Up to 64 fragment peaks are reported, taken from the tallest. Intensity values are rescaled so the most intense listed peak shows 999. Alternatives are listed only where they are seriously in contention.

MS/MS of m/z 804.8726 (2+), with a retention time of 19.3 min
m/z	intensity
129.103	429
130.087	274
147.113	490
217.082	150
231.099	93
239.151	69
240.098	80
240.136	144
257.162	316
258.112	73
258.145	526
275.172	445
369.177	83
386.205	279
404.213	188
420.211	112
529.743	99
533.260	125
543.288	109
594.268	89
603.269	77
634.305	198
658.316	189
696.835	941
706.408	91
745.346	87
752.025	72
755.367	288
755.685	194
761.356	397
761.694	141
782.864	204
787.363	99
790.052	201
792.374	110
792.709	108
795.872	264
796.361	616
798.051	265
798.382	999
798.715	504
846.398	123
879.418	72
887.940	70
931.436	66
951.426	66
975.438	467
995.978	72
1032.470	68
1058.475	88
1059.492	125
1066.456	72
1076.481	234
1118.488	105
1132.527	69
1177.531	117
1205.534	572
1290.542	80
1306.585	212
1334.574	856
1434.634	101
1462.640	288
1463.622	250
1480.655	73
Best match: TDVARDSTETEEQK
How sure: 99%
Close rivals: none close
Calculated mass: 1607.7275 Da; Precursor mass error: +2.0 ppm; Share of listed intensity explained: 64%; Bond coverage: 10 of 13; Organism: Mus musculus; Order not shown by the fragments: T1-D2, V3-R5
Explained peaks: y1-H2O at 129.10; y1-NH3 at 130.09; y1 at 147.11; b2 at 217.08; internal-TE at 231.10; y2-H2O at 257.16; y2-NH3 at 258.15; y2 at 275.17; b4-H2O at 369.18; y3-H2O at 386.21; y3 at 404.21; b10-H2O++ at 529.74; y4 at 533.26; b5 at 543.29; b11-H2O++ at 594.27; b11++ at 603.27; y5 at 634.31; b6 at 658.32; y12++ at 696.84; b7 at 745.35; precursor-H2O++ at 795.87; precursor-NH3++ at 796.36; b8 at 846.40; y8 at 951.43; b9 at 975.44; b10-H2O at 1058.48; y9 at 1066.46; b10 at 1076.48; a11 at 1177.53; b11 at 1205.53; a12 at 1306.59; b12 at 1334.57; a13 at 1434.63; b13 at 1462.64

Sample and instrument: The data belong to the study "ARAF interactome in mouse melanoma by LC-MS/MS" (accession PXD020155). The sample material stems from Mus musculus. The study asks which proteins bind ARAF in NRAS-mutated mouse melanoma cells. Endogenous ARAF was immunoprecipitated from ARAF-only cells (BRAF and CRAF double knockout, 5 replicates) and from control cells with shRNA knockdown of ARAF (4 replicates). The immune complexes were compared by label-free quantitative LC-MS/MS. The sample: strain: NRAS-mutated mouse melanoma cells; material: cultured melanoma cells; medium: HAM F-12 with 10% fetal bovine serum; extract: anti-ARAF immunoprecipitation, on-bead tryptic digest. The enzyme used for digestion was trypsin. MS instrument: Q Exactive HF-X | fragmentation: HCD.